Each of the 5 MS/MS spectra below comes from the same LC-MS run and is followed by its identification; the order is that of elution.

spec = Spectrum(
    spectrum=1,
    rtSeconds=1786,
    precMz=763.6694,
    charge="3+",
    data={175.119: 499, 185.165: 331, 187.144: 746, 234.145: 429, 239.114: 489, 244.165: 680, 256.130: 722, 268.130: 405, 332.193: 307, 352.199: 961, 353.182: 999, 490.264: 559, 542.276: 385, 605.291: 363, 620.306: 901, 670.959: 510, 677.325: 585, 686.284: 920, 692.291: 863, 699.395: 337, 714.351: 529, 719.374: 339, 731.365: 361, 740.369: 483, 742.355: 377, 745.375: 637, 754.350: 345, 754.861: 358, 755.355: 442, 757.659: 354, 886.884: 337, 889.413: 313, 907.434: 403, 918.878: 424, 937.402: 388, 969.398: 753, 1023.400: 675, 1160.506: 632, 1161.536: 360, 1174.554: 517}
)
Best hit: TLHTSTAM(+15.99)AAQHGMDDDGTGQK
Confidence: 90%
Taxon: Homo sapiens
Marked peaks: 352.199 (b3), 692.291 (y20+++), 969.398 (y19++), 187.144 (a2), 1023.400 (y10), 490.264 (y5), 918.878 (y18++), 937.402 (y19-CH4SO++), 605.291 (y6), 757.659 (precursor-H2O+++), 886.884 (y18-CH4SO++), 332.193 (y3)

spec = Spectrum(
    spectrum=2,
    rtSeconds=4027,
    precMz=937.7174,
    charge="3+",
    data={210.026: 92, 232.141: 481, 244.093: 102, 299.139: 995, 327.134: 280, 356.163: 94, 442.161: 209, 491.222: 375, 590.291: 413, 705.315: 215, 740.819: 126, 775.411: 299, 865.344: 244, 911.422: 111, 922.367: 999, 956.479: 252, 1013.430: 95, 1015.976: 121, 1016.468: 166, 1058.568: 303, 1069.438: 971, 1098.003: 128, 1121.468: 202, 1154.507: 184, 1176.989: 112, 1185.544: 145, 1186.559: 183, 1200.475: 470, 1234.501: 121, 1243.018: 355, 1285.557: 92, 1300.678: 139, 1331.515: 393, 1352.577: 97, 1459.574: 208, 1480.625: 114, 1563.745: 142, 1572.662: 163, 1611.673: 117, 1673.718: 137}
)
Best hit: YYN(+0.98)QSEAGSHTLQMMFGC(+57.02)DVGSDGR
Confidence: 95%
Marked peaks: 922.367 (y9), 299.139 (a2), 1069.438 (y10), 232.141 (y2), 1200.475 (y11), 590.291 (y6), 1331.515 (y12), 491.222 (y5), 1243.018 (y23++), 327.134 (b2), 865.344 (y8), 705.315 (y7), 442.161 (b3), 1459.574 (y13), 1121.468 (y21++), 1572.662 (y14), 1673.718 (y15), 740.819 (b13++), 1234.501 (y23-NH3++), 1611.673 (b14), 1480.625 (b13), 1176.989 (y22-NH3++), 244.093 (N(+0.98)Q internal), 1352.577 (b12), 1013.430 (y19++)

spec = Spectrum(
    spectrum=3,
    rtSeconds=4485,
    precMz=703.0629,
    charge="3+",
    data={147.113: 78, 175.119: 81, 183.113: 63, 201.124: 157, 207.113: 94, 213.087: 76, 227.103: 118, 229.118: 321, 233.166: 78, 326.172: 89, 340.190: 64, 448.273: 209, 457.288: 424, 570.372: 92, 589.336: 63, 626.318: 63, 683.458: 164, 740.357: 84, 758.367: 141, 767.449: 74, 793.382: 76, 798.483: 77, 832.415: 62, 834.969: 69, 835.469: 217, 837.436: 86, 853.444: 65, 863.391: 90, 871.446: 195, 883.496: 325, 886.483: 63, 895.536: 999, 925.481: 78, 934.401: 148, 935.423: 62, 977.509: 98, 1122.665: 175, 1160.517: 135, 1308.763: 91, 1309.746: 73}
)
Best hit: LDLPSTATSVNIPDLLPGRK
Confidence: 99%
Taxon: Homo sapiens
Marked peaks: 895.536 (y8), 457.288 (y4), 883.496 (y17++), 229.118 (b2), 448.273 (y8++), 1122.665 (y10), 683.458 (y6), 201.124 (a2), 570.372 (y5), 1308.763 (y12), 326.172 (DLP internal), 147.113 (y1), 798.483 (y7), 213.087 (PD internal), 834.969 (y16++), 589.336 (y17+++)

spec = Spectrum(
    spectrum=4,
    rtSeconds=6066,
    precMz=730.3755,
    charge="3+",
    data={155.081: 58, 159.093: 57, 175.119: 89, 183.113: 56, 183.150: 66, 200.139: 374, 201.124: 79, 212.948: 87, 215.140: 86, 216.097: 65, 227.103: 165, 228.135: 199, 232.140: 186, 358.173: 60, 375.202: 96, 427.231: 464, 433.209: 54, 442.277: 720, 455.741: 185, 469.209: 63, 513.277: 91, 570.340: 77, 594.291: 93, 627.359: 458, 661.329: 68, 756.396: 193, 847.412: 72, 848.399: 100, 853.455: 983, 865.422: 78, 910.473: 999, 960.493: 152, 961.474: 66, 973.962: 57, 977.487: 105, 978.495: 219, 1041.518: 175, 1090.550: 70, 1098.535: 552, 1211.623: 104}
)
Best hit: NLFNTAFGLLGMGPEGQPLGR
Confidence: 99%
Taxon: Homo sapiens
Marked peaks: 910.473 (y9), 853.455 (y8), 442.277 (y4), 1098.535 (y11), 427.231 (y8++), 627.359 (y6), 200.139 (a2), 978.495 (b9), 228.135 (b2), 756.396 (y7), 232.140 (y2), 455.741 (y9++), 1041.518 (y10), 227.103 (PE internal), 960.493 (b9-H2O), 1211.623 (y12), 848.399 (b8-NH3), 375.202 (b3), 175.119 (y1), 865.422 (b8), 570.340 (y5), 847.412 (b8-H2O), 661.329 (b6), 961.474 (b9-NH3), 216.097 (NT internal), 358.173 (b3-NH3), 155.081 (GP internal)

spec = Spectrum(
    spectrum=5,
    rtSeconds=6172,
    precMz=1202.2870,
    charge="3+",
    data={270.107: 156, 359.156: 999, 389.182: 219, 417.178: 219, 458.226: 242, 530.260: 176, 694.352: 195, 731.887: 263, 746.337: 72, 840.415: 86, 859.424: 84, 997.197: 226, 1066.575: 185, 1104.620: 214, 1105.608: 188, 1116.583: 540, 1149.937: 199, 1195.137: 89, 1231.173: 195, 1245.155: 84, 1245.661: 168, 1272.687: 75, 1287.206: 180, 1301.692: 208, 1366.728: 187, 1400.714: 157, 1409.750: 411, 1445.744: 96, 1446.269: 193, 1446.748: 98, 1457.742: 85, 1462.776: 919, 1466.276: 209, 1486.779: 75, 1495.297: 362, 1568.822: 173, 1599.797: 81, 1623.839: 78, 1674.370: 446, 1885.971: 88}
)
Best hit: ASVPDGFLSELTQQLAQATGKPPQYIAVHVVPDQ
Confidence: 90%
Taxon: Homo sapiens
Marked peaks: 359.156 (y3), 1462.776 (y13), 1116.583 (y31+++), 1674.370 (y31++), 1409.750 (y26++), 731.887 (y13++), 458.226 (y4), 417.178 (PDGF internal), 389.182 (PQY internal), 1466.276 (y27++), 1301.692 (y24++), 694.352 (y6), 1066.575 (y20++), 530.260 (PDGFL internal), 1568.822 (b15-H2O), 1245.661 (y23++ iso1), 1400.714 (y26-H2O++), 270.107 (PDG internal), 1446.748 (y13-NH3 iso1), 1445.744 (y13-NH3), 1457.742 (y27-NH3++), 1245.155 (y23++), 1623.839 (b31++)

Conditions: The sample material stems from Homo sapiens. Conditions of this sample: material: lung tissue; clinical group: lung adenocarcinoma tumor; method: nanoLC-MS/MS, Q Exactive Plus, data-dependent, label-free. Precursors were fragmented using HCD.